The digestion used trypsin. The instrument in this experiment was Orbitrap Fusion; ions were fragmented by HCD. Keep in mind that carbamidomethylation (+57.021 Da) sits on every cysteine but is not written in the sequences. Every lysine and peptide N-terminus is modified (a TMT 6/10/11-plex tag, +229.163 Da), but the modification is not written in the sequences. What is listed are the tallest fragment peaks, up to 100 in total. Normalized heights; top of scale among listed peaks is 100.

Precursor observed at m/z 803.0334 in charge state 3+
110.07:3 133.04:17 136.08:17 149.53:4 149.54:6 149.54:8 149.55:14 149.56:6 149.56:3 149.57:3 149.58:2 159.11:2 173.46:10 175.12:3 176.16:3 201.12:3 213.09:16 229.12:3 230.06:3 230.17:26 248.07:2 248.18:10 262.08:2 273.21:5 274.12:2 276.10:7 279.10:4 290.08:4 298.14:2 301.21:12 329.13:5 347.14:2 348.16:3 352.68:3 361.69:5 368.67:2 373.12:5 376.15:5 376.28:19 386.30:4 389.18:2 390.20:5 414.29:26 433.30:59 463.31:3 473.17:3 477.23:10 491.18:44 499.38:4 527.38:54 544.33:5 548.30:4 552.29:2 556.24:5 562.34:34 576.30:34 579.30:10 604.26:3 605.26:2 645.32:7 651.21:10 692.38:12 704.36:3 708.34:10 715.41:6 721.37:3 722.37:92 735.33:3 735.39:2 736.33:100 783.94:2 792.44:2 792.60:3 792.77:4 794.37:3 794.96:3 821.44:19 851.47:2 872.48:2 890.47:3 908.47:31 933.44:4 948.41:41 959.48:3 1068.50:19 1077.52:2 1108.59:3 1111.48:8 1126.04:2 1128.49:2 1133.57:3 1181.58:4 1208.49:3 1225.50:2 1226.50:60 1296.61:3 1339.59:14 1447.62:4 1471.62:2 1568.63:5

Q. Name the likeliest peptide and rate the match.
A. CSVCPDYDLCSVCEGK (almost certain)

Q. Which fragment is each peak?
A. 133.04 immonium C(cam), 136.08 immonium Y, 201.12 int. DL-CO, 213.09 int. PD, 229.12 int. DL, 230.06 int. CS-H2O, 230.17 tag ion, 248.07 int. CS, 262.08 int. CE-CO, 274.12 int. LC, 279.10 int. DY, 290.08 int. CE, 329.13 int. SVC-H2O, 347.14 int. SVC, 352.68 y4-H2O 2+, 361.69 y4 2+, 373.12 int. CPD, 376.15 int. PDY, 376.28 y1, 390.20 b1, 433.30 y2, 477.23 b2, 491.18 int. PDYD, 544.33 y3-H2O, 548.30 a3, 562.34 y3, 576.30 b3, 604.26 int. PDYDL, 704.36 y4-H2O, 708.34 a4, 722.37 y4, 736.33 b4, 821.44 y5, 890.47 y6-H2O, 908.47 y6, 948.41 b6, 1068.50 y7, 1111.48 b7, 1181.58 y8, 1208.49 b8-H2O, 1226.50 b8, 1296.61 y9, 1339.59 b9, 1568.63 b11-H2O

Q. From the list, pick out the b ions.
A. b1, b2, b3, b4, b6, b7, b8 and b9.

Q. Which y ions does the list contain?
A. y1, y2, y3, y4, y5, y6, y7, y8 and y9.

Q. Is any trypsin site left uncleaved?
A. No site was missed.